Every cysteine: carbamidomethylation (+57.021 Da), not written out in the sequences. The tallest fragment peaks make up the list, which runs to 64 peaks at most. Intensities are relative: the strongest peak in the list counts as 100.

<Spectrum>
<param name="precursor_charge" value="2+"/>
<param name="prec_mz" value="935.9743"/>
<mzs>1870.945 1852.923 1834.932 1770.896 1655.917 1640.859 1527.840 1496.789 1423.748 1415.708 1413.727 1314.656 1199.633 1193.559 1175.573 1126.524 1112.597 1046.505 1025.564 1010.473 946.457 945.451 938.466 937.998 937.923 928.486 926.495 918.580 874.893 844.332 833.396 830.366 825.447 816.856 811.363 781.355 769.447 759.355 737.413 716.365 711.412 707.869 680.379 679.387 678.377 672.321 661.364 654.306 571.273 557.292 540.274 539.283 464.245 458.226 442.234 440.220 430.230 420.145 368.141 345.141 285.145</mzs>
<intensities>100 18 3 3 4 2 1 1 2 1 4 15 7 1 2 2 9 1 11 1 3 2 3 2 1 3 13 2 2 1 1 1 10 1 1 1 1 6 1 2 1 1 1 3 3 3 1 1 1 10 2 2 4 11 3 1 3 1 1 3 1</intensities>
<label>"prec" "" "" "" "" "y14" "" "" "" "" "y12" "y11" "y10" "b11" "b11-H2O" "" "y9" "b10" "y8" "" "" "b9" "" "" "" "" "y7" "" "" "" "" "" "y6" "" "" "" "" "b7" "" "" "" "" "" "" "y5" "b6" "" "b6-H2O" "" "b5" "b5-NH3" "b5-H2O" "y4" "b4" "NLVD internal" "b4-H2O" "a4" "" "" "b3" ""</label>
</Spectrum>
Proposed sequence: TENLVDSSVTFK[hydroxyisobutyryl]TTSR
Estimated confidence: 90%
PTMs: hydroxyisobutyrylation on K12
Molecular formula: C79H131N21O31
Error: +1.1 ppm
Bonds covered: 11 of 15
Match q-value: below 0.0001
Source protein: Vesicle-associated membrane protein 7 (Vamp7, P70280)
Protein positions: 161-176
Measured neutral mass: 1869.934 Da

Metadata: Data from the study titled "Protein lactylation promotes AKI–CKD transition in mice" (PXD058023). organism=Mus musculus. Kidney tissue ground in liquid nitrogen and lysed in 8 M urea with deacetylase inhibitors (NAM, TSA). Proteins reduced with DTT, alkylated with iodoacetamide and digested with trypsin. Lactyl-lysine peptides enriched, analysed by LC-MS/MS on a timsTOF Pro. Sample details: material: kidney. Digested with trypsin. Data acquired on timsTOF Pro. Peaks come from MaxQuant's processed lists, in which most multiply charged fragments are given as 1+.